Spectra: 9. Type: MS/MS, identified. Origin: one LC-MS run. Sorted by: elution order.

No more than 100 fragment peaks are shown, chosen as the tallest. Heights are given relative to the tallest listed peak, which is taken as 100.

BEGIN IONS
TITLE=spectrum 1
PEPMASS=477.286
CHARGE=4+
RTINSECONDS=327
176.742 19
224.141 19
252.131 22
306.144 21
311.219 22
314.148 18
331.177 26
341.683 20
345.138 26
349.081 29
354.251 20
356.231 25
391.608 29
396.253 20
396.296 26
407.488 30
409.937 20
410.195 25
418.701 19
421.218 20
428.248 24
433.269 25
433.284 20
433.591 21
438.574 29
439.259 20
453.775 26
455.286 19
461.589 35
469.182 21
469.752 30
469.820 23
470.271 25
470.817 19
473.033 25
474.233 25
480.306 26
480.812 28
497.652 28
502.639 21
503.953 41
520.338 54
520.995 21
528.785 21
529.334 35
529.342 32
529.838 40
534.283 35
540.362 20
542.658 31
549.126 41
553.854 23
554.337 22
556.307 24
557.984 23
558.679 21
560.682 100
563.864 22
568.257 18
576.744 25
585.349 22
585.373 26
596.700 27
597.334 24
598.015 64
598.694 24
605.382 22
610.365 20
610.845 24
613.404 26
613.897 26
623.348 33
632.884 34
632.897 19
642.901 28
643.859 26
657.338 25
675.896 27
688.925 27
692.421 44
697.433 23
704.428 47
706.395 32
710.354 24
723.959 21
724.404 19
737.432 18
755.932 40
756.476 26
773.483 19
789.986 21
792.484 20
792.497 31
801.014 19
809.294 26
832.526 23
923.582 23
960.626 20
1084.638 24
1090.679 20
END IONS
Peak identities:
704.428 y7
832.526 y8 +K
960.626 y9 +K
480.812 y9++
529.342 y10++ +P
692.421 y14++
756.476 y15++ +K
560.682 y17+++ +PA
520.338 y10-H2O++
306.144 b3-H2O
473.033 precursor-NH3++++
529.838 y10++ M+1
Interpretation: PEPAKSAPAPKKGSKKALT, fairly confident, 90%

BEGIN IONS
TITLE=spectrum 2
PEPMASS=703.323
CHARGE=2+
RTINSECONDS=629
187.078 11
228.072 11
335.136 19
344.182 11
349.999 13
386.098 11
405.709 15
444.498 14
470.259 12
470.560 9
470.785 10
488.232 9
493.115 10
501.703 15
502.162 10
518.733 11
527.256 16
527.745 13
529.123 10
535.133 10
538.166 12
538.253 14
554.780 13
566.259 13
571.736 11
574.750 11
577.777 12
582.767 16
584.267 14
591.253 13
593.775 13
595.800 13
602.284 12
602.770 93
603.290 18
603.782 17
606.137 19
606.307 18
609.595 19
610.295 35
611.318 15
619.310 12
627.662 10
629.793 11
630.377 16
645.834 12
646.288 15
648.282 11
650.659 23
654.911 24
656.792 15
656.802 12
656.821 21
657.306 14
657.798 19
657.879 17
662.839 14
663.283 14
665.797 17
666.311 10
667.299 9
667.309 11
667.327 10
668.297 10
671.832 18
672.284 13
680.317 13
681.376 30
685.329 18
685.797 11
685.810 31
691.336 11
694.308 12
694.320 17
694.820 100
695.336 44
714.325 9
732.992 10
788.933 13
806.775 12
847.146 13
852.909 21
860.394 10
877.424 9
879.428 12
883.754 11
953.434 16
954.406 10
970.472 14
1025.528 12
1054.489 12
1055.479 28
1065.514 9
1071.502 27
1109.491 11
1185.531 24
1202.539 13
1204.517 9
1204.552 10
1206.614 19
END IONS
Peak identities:
335.136 y3 +MQG
877.424 y8
685.329 b6
970.472 b9 +PST
1071.502 b10 +T
1202.539 b11 +M
665.797 b12++ +Q
860.394 y8-NH3
667.309 b6-H2O
668.297 b6-NH3
953.434 b9-NH3
1054.489 b10-NH3
527.256 b10-H2O++
527.745 b10-NH3++
1185.531 b11-NH3
656.802 b12-H2O++
657.306 b12-NH3++
694.320 precursor-H2O++
694.820 precursor-NH3++
646.288 internal PSTTMQ
Interpretation: QDEGVRPSTTMQG, confident, 98%

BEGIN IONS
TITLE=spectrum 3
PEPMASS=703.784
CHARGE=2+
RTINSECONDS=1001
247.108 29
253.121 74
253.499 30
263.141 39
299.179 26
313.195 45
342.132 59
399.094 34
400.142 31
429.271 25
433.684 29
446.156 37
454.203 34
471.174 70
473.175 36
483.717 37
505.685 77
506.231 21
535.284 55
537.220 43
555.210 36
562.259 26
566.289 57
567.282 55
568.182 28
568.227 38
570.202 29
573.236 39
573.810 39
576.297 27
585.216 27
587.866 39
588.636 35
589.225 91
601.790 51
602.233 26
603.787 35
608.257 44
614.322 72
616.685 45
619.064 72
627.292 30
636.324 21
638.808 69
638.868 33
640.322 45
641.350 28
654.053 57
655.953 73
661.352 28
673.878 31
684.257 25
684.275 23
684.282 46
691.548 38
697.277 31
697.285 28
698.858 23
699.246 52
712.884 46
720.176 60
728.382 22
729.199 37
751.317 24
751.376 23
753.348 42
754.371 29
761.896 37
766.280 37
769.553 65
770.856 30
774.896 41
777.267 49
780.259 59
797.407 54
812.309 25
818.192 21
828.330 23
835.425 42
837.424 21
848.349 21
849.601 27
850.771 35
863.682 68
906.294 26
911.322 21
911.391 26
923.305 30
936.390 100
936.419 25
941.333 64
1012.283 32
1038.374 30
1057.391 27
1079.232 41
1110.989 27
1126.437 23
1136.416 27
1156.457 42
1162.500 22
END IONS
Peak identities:
253.121 y2 +YA
936.390 y8
1162.500 y10 +PE
342.132 b3 +EDP
471.174 b4 +E
568.227 b5 +P
697.277 b6 +E
812.309 b7 +D
941.333 b8 +E
1038.374 b9-NH3
Interpretation: EDPEPEDENVYA, fairly confident, 90%

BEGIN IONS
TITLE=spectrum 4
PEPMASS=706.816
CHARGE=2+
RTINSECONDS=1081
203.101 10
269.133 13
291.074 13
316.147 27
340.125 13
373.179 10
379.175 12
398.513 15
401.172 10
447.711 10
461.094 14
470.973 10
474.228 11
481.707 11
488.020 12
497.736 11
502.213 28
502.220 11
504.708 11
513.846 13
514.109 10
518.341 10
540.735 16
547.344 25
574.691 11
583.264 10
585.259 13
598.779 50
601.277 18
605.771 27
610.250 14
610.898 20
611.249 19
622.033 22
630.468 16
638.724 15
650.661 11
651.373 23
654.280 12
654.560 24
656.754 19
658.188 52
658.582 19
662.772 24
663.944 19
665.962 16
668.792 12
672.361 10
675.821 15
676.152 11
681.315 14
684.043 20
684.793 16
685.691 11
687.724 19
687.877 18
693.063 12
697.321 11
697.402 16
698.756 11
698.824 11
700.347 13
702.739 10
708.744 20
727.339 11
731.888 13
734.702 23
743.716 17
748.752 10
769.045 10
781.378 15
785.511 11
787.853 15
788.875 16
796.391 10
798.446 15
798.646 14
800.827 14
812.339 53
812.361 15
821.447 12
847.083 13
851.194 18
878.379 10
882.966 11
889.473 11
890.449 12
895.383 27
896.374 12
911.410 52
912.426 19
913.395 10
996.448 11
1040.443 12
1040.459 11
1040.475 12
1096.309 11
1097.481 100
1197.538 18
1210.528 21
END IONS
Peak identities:
203.101 y2 +PS
697.321 y6
812.339 y7 +D
911.410 y8 +V
1040.459 y9 +E
1097.481 y10 +G
598.779 y11++ +V
316.147 b3 +SEV
373.179 b4 +G
502.213 b5 +E
601.277 b6 +V
1210.528 b11
605.771 b11++
654.280 b12++ +P
583.264 b6-H2O
Interpretation: SEVGEVDLEHDPS, confident, 99%

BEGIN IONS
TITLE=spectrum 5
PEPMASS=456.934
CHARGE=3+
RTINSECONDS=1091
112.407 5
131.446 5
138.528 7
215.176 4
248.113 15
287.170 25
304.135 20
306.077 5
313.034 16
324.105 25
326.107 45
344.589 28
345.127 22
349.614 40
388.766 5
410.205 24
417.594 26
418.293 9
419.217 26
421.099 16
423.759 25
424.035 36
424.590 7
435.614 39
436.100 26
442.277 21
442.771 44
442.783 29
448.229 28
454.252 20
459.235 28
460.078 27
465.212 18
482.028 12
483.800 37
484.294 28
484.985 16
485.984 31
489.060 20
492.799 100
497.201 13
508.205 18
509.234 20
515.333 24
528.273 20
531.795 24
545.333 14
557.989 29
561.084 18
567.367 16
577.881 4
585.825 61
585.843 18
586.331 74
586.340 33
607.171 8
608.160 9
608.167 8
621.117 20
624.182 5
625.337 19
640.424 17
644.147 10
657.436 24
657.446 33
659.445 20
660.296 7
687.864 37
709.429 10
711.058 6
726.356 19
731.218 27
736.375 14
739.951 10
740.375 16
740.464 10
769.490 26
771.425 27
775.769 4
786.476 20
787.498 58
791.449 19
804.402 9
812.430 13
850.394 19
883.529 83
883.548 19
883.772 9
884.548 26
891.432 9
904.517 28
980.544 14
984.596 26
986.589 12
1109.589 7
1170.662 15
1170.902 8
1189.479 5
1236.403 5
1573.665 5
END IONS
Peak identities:
657.436 y5
786.476 y6 +E
883.529 y7 +P
442.277 y7++
984.596 y8 +T
492.799 y8++
1170.662 y10 +AD
585.825 y10++
1109.589 b10
640.424 y5-NH3
586.331 y10++ M+1
Interpretation: VVADTPELQRIK, confident, 99%

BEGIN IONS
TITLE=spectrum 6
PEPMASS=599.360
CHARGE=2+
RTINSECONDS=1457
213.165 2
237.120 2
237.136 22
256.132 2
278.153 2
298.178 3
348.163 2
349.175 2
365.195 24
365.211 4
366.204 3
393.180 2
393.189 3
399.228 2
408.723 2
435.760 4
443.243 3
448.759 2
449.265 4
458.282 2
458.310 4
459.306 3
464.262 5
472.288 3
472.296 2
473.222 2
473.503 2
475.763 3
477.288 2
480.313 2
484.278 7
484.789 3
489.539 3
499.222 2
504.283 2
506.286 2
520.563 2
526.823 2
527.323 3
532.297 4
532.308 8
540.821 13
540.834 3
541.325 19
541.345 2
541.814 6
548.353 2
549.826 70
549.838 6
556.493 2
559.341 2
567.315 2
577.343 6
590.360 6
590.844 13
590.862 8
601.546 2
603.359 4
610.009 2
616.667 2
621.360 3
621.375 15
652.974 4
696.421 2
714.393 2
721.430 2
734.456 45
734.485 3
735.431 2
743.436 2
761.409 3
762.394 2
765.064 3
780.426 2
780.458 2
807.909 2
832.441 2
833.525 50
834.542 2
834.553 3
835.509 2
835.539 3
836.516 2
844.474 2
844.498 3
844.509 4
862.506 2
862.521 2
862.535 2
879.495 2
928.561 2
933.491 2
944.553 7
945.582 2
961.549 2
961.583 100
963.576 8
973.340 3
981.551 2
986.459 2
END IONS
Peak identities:
458.310 y4
621.375 y5 +Y
734.456 y6 +L
833.525 y7 +V
961.583 y8 +Q
549.826 y9++ +H
237.136 b2 +VH
365.195 b3 +Q
464.262 b4 +V
577.343 b5 +L
448.759 b7++ +YR
484.278 b8++ +A
540.821 b9++ +L
944.553 y8-NH3
348.163 b3-NH3
559.341 b5-H2O
475.763 b8-NH3++
532.308 b9-NH3++
590.360 precursor-H2O++
590.844 precursor-NH3++
504.283 internal QVLY
590.862 precursor-H2O++ M+1
Interpretation: VHQVLYRALV, confident, 99%

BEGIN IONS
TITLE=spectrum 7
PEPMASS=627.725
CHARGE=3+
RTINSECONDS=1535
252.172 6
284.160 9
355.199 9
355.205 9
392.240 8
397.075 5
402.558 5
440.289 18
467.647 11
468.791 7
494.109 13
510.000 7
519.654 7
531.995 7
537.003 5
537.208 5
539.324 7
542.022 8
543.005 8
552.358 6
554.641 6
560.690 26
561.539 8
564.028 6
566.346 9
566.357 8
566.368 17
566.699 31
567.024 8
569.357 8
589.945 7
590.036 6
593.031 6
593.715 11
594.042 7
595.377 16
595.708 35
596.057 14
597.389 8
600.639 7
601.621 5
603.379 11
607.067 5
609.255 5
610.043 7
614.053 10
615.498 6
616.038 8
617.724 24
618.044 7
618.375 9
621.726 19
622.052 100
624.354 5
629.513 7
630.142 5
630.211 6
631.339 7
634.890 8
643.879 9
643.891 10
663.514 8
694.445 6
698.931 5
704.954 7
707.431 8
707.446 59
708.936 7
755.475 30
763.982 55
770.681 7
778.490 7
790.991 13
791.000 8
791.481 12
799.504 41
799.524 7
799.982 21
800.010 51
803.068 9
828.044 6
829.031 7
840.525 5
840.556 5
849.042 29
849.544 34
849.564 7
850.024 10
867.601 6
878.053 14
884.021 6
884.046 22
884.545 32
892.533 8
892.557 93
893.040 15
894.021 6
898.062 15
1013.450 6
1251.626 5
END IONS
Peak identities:
707.446 y12++
763.982 y13++ +L
799.504 y14++ +A
849.042 y15++ +V
566.368 y15+++
892.557 y16++ +S
595.377 y16+++
284.160 b3 +PSV
355.199 b4 +A
468.791 b9++
603.379 b11++ +LR
634.890 y11-NH3++
698.931 y12-NH3++
755.475 y13-NH3++
790.991 y14-NH3++
840.525 y15-NH3++
884.046 y16-NH3++
621.726 precursor-H2O+++
622.052 precursor-NH3+++
566.699 y15+++ M+1
595.708 y16+++ M+1
800.010 y14++ M+1
849.544 y15++ M+1
884.545 y16-NH3++ M+1
Interpretation: PSVALKSPRLRRVFVVG, fairly confident, 90%

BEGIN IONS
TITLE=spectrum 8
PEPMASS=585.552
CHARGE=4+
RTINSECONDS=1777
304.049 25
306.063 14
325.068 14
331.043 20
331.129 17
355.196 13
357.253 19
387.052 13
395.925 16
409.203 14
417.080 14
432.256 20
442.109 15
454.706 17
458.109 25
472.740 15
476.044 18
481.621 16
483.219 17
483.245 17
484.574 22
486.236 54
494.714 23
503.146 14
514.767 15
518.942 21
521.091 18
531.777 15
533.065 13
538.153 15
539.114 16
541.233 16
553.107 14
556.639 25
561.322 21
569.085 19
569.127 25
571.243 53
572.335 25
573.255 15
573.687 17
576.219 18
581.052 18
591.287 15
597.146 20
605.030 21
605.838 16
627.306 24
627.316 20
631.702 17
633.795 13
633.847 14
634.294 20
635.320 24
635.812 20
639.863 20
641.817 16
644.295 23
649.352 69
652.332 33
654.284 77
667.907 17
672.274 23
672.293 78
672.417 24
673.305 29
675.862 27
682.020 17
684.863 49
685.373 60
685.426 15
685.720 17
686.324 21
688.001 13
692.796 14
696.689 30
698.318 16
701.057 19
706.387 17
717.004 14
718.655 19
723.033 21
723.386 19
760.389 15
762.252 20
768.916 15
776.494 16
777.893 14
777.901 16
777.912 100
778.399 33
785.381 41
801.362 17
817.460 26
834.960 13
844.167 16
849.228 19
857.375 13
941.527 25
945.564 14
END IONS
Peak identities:
357.253 y3 +PLK
572.335 y5 +SQ
685.426 y6 +L
605.838 y10++
649.352 y11++ +S
684.863 y12++ +A
777.912 y13++ +W
518.942 y13+++
556.639 y14+++ +L
652.332 y17+++ +DAT
571.243 b5
672.293 b6 +T
785.381 b7 +L
486.236 b8++ +W
633.795 b11++ +ASH
698.318 b12++ +E
675.862 y12-H2O++
768.916 y13-H2O++
654.284 b6-H2O
581.052 precursor-H2O++++
634.294 b11++ M+1
Interpretation: (+42.01)-ADRDATLWASHEKMLSQPLK, confident, 99%

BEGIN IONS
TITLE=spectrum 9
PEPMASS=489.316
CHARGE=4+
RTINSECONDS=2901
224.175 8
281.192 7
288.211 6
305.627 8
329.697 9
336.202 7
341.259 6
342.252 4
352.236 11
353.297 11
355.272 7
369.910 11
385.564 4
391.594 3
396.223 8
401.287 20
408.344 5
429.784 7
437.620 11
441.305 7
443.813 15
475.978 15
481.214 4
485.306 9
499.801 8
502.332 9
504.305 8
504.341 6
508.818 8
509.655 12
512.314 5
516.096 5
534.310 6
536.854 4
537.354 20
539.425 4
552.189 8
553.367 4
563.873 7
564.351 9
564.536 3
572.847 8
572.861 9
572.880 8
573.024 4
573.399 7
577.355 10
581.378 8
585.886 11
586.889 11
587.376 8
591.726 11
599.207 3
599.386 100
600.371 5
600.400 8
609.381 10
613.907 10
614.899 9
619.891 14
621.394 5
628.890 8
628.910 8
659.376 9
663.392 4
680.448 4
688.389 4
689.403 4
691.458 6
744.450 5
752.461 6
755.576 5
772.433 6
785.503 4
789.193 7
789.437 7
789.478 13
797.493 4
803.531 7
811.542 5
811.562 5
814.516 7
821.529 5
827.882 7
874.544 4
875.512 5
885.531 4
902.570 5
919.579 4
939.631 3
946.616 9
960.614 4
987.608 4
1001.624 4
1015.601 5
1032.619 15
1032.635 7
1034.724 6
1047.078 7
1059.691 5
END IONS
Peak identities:
401.287 y3 +LLR
502.332 y4 +T
599.386 y5 +P
811.542 y7 +LV
939.631 y8 +K
688.389 b6
789.437 b7 +T
1015.601 b9 +LL
628.890 b11++ +KL
485.306 y4-NH3
581.378 y5-H2O
680.448 y6-H2O
534.310 b5-NH3
619.891 b11-H2O++
987.608 a9
355.272 internal LLK
504.305 internal PLRH
Interpretation: (+42.01)-AAPLRHTLLKLVPTLLR, confident, 99%

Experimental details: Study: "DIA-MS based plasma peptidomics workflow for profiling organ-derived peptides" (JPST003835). This one is from Mus musculus. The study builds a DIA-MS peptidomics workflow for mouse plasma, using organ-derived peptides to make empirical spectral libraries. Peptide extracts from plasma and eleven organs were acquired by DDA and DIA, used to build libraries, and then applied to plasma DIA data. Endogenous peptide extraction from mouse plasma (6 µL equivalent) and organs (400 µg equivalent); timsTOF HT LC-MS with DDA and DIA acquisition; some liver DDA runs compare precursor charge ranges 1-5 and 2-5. Enzyme field: none; sample not digested. Spectrometer: timsTOF HT.